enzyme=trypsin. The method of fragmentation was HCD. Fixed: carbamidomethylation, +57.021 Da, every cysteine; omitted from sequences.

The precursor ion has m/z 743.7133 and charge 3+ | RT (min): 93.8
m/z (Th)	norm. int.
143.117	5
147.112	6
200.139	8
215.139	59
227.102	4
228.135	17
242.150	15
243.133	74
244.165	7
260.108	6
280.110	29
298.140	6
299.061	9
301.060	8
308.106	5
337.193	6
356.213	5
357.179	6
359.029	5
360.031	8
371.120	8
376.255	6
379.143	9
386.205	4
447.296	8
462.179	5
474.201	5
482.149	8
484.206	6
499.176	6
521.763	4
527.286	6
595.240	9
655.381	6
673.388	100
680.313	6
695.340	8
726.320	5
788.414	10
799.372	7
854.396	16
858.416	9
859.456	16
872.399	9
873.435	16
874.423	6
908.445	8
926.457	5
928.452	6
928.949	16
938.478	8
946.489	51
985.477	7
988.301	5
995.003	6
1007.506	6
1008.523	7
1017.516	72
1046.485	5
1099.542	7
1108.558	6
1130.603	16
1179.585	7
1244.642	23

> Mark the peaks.
y1 147.112, internal-IN-CO 200.139, a2 215.139, internal-PE 227.102, internal-IN 228.135, internal-IQ 242.150, b2 243.133, internal-PEA 298.140, y6²⁺ 337.193, b3 356.213, internal-IQD 357.179, y3 376.255, y7-NH3²⁺ 386.205, y4 447.296, internal-PEATK 527.286, y6-H2O 655.381, y6 673.388, y7 788.414, b8-H2O 854.396, y8 859.456, b8 872.399, y17²⁺ 873.435, y18-H2O²⁺ 928.452, y18-NH3²⁺ 928.949, y9 946.489, b9 985.477, y10 1017.516, b10 1099.542, y11 1130.603, y12 1244.642

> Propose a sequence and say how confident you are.
IEIQDDGTINIASADPEATKK (secure)